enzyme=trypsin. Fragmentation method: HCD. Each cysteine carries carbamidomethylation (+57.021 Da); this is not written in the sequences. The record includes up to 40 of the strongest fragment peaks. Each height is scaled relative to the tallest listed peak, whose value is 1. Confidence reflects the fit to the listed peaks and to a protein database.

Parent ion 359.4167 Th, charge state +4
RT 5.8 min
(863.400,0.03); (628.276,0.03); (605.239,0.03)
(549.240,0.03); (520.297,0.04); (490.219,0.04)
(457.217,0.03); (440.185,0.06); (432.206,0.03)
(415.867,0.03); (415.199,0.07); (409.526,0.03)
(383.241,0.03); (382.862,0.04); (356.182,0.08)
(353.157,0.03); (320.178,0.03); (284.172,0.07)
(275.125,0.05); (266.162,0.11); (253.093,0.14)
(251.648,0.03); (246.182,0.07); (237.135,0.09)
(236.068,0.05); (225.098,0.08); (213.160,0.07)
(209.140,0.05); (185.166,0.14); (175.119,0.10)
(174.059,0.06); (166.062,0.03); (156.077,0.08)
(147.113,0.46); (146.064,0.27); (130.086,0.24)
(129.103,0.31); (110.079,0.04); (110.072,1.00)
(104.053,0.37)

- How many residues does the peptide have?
  11 amino acid residues.

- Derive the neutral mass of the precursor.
  That works out to 1433.638 Da: (m/z − 1.00728) × 4.

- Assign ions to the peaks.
  y1 = 147.113 | y2 = 284.172 | y3 = 383.241 | y4 = 520.297 | y9 3+ = 382.862 | b1 = 174.059 | y1-H2O = 129.103 | y1-NH3 = 130.086 | y2-H2O = 266.162 | a1 = 146.064 | internal HV-CO = 209.140 | internal HS = 225.098 | internal HV = 237.135 | internal DH = 253.093 | internal HH = 275.125 | internal HSQ = 353.157 | internal HSQH = 490.219 | immonium M = 104.053 | immonium H = 110.072

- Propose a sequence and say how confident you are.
  (ac)-MDHSQHHHVHK
P(correct): 99%